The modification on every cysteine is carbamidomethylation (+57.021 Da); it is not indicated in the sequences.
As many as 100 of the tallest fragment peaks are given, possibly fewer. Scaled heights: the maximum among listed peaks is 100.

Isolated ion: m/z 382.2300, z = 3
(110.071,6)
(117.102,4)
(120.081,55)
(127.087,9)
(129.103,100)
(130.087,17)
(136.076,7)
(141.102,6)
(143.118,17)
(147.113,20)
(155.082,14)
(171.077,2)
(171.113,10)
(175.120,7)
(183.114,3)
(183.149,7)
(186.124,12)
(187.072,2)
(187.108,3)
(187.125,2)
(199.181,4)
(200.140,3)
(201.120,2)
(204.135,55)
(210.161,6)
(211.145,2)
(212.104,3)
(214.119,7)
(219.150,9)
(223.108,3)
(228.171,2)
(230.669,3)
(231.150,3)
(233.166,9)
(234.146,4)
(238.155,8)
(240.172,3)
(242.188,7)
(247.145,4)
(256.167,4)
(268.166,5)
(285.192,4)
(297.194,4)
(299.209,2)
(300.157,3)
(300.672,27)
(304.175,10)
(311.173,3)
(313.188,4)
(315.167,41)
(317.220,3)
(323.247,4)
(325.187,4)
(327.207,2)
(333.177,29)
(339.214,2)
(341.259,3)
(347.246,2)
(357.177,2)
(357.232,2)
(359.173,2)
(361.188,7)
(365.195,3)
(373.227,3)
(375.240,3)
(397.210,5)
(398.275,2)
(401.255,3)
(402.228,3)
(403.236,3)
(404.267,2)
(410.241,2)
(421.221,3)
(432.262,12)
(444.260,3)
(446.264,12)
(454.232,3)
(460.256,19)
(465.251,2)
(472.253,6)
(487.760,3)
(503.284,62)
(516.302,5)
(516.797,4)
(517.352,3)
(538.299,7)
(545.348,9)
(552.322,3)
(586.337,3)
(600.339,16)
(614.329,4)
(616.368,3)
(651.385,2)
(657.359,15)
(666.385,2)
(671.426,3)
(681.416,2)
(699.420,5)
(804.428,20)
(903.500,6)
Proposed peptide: IKVFGPGIEGK (0.99)
Elemental formula: C54H89N13O14
Intensity explained: 74%
Bond coverage: 10 of 10
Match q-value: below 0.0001
From protein: Filamin-B (FLNB, O75369)
Residues: 1231-1241
Neutral mass: 1143.668 Da
Residues the ladder does not order: none
Fragment ions:
mz,ion
129.103,y1-H2O
503.284,y5
120.081,Imm-F
204.135,y2
315.167,y3-H2O
333.177,y3
300.672,y6^2+
147.113,y1
804.428,y8
143.118,int. GI-CO
130.087,y1-NH3
600.339,y6
657.359,y7
155.082,int. GP
432.262,int. KVFG
186.124,y2-H2O
446.264,y4
171.113,int. GI
545.348,b5
219.150,int. VF-CO
127.087,int. GP-CO
242.188,b2
903.500,y9
516.302,y10^2+
397.210,int. PGIE
699.420,b7
268.166,int. PGI
247.145,int. VF
313.188,b6-NH3^2+
325.187,int. GPGI
323.247,b3-H2O
341.259,b3
517.352,a5
300.157,int. GIE
375.240,int. KVF
454.232,int. PGIEG
212.104,int. GPG
671.426,a7
187.108,y2-NH3
228.171,int. KV
357.177,int. GIEG
359.173,int. FGPG
681.416,b7-H2O
187.072,int. EG

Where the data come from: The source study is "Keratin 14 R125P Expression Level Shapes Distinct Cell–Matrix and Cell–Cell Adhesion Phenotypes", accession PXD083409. Species: Homo sapiens. Sample details: material: integrin adhesion complexes from keratinocytes; time: 72 h culture; extract: DTBP-crosslinked integrin adhesion complex isolation, in-gel trypsin digestion. Digest: trypsin. The instrument was Q Exactive HF.